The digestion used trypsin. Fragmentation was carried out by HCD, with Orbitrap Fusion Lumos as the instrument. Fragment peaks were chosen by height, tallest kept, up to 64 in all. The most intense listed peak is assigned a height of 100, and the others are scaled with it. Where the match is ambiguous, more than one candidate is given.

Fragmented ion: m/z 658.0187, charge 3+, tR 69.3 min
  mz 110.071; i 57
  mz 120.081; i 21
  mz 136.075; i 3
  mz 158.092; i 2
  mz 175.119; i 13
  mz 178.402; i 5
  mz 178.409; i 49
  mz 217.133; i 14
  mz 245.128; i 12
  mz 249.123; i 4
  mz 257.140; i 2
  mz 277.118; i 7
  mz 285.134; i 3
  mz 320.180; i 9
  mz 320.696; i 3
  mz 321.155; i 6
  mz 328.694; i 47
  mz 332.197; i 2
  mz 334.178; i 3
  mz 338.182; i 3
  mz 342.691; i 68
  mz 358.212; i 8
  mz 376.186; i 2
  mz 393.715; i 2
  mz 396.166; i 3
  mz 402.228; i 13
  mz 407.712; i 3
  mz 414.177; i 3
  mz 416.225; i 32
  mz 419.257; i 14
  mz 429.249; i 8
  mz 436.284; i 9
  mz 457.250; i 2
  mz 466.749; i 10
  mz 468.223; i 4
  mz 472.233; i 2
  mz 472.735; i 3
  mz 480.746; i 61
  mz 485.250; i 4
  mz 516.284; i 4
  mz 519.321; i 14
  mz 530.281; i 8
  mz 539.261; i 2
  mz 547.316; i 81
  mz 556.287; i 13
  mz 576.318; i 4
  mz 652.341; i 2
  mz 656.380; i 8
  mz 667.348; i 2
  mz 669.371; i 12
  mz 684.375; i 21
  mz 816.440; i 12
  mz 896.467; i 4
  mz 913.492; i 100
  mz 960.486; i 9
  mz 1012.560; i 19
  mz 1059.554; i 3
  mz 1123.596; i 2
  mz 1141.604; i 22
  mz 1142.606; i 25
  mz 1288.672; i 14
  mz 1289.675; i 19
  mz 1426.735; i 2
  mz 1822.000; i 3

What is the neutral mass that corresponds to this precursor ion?
The expression (m/z − 1.00728) × 3 evaluates to 1971.034 Da.

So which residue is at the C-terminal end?
R = arginine.

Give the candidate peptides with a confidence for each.
[TMTpro]-NQHFEVPFIAFYR
Estimated probability: 99%
Other candidates: none found

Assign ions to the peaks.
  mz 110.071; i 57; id immonium H
  mz 120.081; i 21; id immonium F
  mz 136.075; i 3; id immonium Y
  mz 158.092; i 2; id y1-NH3
  mz 175.119; i 13; id y1
  mz 178.402; i 5; id unknown
  mz 178.409; i 49; id unknown
  mz 217.133; i 14; id int(PF-CO)
  mz 245.128; i 12; id int(PF)
  mz 249.123; i 4; id int(FE-CO)
  mz 257.140; i 2; id int(HF-CO)
  mz 277.118; i 7; id int(FE)
  mz 285.134; i 3; id int(HF)
  mz 320.180; i 9; id unknown
  mz 320.696; i 3; id unknown
  mz 321.155; i 6; id y2-NH3
  mz 328.694; i 47; id unknown
  mz 332.197; i 2; id int(FIA)
  mz 334.178; i 3; id b3-NH3++
  mz 338.182; i 3; id y2
  mz 342.691; i 68; id b3++
  mz 358.212; i 8; id int(PFI)
  mz 376.186; i 2; id int(FEV)
  mz 393.715; i 2; id unknown
  mz 396.166; i 3; id int(HFE-H2O)
  mz 402.228; i 13; id unknown
  mz 407.712; i 3; id b4-NH3++
  mz 414.177; i 3; id int(HFE)
  mz 416.225; i 32; id b4++
  mz 419.257; i 14; id b1
  mz 429.249; i 8; id int(PFIA)
  mz 436.284; i 9; id unknown
  mz 457.250; i 2; id y7++
  mz 466.749; i 10; id unknown
  mz 468.223; i 4; id y3-NH3
  mz 472.233; i 2; id b5-NH3++
  mz 472.735; i 3; id unknown
  mz 480.746; i 61; id b5++
  mz 485.250; i 4; id y3
  mz 516.284; i 4; id unknown
  mz 519.321; i 14; id a2
  mz 530.281; i 8; id b6++
  mz 539.261; i 2; id y4-NH3
  mz 547.316; i 81; id b2
  mz 556.287; i 13; id y4
  mz 576.318; i 4; id int(PFIAF)
  mz 652.341; i 2; id b8++
  mz 656.380; i 8; id a3
  mz 667.348; i 2; id b3-NH3
  mz 669.371; i 12; id y5
  mz 684.375; i 21; id b3
  mz 816.440; i 12; id y6
  mz 896.467; i 4; id y7-NH3
  mz 913.492; i 100; id y7
  mz 960.486; i 9; id b5
  mz 1012.560; i 19; id y8
  mz 1059.554; i 3; id b6
  mz 1123.596; i 2; id y9-H2O
  mz 1141.604; i 22; id y9
  mz 1142.606; i 25; id y9 iso1
  mz 1288.672; i 14; id y10
  mz 1289.675; i 19; id y10 iso1
  mz 1426.735; i 2; id unknown
  mz 1822.000; i 3; id unknown